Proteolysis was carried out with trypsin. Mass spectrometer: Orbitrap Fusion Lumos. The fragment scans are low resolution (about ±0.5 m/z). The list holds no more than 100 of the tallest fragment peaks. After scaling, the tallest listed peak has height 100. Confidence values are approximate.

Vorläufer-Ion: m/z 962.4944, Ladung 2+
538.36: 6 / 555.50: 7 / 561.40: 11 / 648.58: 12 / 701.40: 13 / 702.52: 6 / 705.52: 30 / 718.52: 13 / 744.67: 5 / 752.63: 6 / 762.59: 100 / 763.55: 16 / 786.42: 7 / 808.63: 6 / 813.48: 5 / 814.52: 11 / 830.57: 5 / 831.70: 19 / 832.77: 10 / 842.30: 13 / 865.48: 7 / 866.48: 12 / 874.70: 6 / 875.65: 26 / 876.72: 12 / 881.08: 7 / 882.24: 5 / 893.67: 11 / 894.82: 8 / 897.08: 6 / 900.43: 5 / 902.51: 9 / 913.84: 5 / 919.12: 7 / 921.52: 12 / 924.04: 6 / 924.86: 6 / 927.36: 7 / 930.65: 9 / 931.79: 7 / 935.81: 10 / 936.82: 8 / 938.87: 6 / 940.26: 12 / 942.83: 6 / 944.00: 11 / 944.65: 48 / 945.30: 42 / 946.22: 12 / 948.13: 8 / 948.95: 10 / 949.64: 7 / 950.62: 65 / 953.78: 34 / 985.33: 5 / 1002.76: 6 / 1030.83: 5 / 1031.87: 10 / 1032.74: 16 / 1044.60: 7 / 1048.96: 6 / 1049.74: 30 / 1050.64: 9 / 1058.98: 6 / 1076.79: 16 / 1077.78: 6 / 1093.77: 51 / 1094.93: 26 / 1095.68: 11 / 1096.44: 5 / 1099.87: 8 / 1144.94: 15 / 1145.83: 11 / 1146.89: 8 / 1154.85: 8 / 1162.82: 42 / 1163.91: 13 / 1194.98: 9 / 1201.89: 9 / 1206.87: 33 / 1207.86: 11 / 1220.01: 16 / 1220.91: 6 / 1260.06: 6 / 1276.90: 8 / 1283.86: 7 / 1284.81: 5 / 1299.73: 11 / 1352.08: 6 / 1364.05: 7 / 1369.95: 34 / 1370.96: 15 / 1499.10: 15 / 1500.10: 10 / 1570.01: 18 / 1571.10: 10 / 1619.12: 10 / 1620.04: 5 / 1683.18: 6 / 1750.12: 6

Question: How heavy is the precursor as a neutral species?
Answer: 1922.974 Da, i.e. (m/z − 1.00728) × 2.

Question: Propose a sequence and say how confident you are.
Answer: QIIAEYIW(diox)IGGSGTDIR
Certainty: 0.90

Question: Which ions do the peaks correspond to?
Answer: 561.40 = y5+ | 648.58 = y6+ | 705.52 = y7+ | 762.59 = y8+ | 875.65 = y9+ | 1093.77 = y10+ | 1206.87 = y11+ | 1369.95 = y12+ | 1570.01 = y14+ | 1683.18 = y15+ | 842.30 = y15++ | 555.50 = b5+ | 718.52 = b6+ | 831.70 = b7+ | 1049.74 = b8+ | 1162.82 = b9+ | 1276.90 = b11+ | 1364.05 = b12+ | 1750.12 = b16+ | 744.67 = y8-H2O+ | 1032.74 = b8-NH3+ | 1201.89 = b10-H2O+ | 953.78 = prec-H2O++ | 763.55 = y8+ iso1 | 832.77 = b7+ iso1 | 876.72 = y9+ iso1 | 1050.64 = b8+ iso1 | 1094.93 = y10+ iso1 | 1163.91 = b9+ iso1 | 1207.86 = y11+ iso1 | 1370.96 = y12+ iso1 | 1571.10 = y14+ iso1

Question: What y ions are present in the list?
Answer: y5, y6, y7, y8, y9, y10, y11, y12, y14 and y15.

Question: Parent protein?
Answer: Glutamine synthetase (SELMODRAFT_151817, D8S2L6), residues 17 to 33 (other genes whose proteins hold it: 1).

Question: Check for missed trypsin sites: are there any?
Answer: None were missed.

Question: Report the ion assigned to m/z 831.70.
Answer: It is b7+ at m/z 831.70: the first 7 residues (QIIAEYI), charge 1+.